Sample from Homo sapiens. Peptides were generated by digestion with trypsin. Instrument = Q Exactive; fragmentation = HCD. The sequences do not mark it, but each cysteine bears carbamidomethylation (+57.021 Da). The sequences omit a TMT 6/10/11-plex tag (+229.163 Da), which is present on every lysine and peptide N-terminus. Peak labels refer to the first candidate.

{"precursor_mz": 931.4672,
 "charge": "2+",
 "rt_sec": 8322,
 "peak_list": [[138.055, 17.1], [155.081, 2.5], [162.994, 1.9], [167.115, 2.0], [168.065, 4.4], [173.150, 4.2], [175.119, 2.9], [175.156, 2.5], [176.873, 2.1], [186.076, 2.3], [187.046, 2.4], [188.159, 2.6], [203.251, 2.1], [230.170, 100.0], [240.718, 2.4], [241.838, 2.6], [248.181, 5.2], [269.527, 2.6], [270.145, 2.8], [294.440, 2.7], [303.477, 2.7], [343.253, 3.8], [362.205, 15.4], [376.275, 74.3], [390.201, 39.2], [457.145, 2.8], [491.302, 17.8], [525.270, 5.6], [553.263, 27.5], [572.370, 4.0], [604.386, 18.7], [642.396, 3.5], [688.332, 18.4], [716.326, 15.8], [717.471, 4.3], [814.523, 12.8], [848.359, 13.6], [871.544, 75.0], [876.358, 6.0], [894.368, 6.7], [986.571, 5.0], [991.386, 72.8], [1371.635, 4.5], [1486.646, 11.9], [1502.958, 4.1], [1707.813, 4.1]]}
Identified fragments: 155.08 [int. GP], 230.17 [tag ion], 362.21 [a1], 376.28 [y1], 390.20 [b1], 491.30 [y2], 525.27 [a2], 553.26 [b2], 604.39 [y3], 688.33 [a3], 716.33 [b3], 717.47 [y4], 814.52 [y5], 848.36 [a4], 871.54 [y6], 876.36 [b4], 986.57 [y7], 991.39 [b5], 1371.64 [b9], 1486.65 [b10]
Putative peptide: CYYCN[+0.9840]GPILDK
Match confidence: 99%
Runners-up: nothing close
Chemical formula: C77[13C]8H130N16[15N]2O24S2 | Calculated mass: 1860.9156 Da | Cleavages seen: 10 of 10 | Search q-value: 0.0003 | Organism: Homo sapiens | Precursor neutral mass: 1860.920 Da | Order not shown by the fragments: none